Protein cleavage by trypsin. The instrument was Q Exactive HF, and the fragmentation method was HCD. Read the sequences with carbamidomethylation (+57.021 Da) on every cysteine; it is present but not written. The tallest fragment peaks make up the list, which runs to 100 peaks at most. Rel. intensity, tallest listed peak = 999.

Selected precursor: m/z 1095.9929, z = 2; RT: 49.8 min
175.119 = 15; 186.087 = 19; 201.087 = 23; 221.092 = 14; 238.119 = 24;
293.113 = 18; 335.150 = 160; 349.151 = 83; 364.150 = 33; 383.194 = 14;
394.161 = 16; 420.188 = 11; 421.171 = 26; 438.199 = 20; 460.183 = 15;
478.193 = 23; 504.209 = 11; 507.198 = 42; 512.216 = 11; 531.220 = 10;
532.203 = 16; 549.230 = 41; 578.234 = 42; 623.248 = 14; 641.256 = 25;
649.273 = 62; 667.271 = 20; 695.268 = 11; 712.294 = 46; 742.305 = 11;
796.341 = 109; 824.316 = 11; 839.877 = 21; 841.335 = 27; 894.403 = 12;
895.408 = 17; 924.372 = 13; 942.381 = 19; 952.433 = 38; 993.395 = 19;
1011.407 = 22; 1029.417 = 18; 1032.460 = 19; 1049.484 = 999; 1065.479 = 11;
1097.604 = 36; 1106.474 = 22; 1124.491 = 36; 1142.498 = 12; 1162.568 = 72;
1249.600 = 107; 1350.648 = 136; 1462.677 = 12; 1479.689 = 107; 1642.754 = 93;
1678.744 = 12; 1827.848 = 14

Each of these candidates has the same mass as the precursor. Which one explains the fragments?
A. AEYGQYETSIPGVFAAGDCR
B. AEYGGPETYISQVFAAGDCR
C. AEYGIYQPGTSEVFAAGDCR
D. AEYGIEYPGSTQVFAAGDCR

Answer: A

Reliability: 0.99
Identified fragments:
y1: 175.119
y2: 335.150
y4: 507.198
y5: 578.234
y6: 649.273
y7: 796.341
y8: 895.408
y9: 952.433
y10: 1049.484
y11: 1162.568
y12: 1249.600
y13: 1350.648
y14: 1479.689
y15: 1642.754
y17: 1827.848
b2: 201.087
b3: 364.150
b4: 421.171
b5: 549.230
b6: 712.294
b7: 841.335
b8: 942.381
b9: 1029.417
b10: 1142.498
y10-NH3: 1032.460
b5-H2O: 531.220
b5-NH3: 532.203
b6-NH3: 695.268
b7-NH3: 824.316
b8-H2O: 924.372
b9-H2O: 1011.407
b10-H2O: 1124.491
internal GQ: 186.087
internal YG: 221.092
internal EY: 293.113
internal YGQ: 349.151
internal YET: 394.161
internal EYGQ: 478.193
internal YGQY: 512.216